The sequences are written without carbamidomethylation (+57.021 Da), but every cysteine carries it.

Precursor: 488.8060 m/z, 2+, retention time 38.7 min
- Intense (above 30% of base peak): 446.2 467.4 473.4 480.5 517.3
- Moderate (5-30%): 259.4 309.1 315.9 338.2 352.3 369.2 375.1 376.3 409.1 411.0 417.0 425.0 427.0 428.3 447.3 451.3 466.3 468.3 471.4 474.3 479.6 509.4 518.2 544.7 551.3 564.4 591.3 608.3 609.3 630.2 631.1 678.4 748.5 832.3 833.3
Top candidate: no reliable match
Measured neutral mass: 975.597 Da

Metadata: The biological material was derived from Mus musculus. Experimental condition: treatment: pulsed SILAC heavy lysine diet. Digest: trypsin. The peptide ions were fragmented by CID. Fragment m/z values are accurate only to about 0.5.